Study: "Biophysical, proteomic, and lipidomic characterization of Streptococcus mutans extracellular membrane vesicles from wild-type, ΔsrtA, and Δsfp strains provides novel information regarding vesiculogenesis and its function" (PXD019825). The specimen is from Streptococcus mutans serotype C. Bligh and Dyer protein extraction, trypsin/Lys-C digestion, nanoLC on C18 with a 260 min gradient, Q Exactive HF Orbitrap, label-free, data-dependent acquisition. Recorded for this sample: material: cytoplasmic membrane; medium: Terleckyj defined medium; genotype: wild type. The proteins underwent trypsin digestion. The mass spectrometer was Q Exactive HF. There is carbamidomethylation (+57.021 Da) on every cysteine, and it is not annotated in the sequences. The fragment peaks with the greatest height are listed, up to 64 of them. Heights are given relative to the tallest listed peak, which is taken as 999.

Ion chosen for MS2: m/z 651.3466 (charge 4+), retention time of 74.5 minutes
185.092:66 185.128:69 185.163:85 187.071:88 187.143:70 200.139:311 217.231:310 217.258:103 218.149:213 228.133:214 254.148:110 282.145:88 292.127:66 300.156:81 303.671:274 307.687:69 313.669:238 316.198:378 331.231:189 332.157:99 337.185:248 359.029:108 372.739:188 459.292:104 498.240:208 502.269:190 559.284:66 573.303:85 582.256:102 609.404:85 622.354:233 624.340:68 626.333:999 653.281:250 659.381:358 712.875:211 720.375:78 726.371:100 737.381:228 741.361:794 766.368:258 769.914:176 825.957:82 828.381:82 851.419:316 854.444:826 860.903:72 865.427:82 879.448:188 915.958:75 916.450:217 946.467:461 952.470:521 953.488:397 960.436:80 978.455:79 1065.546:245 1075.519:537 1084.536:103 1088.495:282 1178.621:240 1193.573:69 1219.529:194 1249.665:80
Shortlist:
1. KKAPAYLTDLDHALITNDYQLAK, 90%
Modifications: none
Molecular formula: C118H188N30O36
Calculated mass: 2601.3803 Da
Mass error: -8.8 ppm
Intensity explained: 27%
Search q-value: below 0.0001
Source protein: Class III stress response-related ATP-dependent Clp protease, ATP-binding subunit (clpC, Q8DS14)
Residues: 439-461
Taxon: Streptococcus mutans
Measured neutral mass: 2601.357 Da
Residues whose order the peaks leave open: K1-Y6, D9-H12, A22-K23
Annotation: y2-H2O at 200.139, y2 at 218.149, y3 at 331.231, int(PAY) at 332.157, y4 at 459.292, y5 at 622.354, b6 at 659.381, b13^2 at 712.875, y6 at 737.381, b15^2 at 825.957, y7 at 851.419, y15^2 at 865.427, y16^2 at 915.958, y8 at 952.470, y9 at 1065.546, y10 at 1178.621, y11 at 1249.665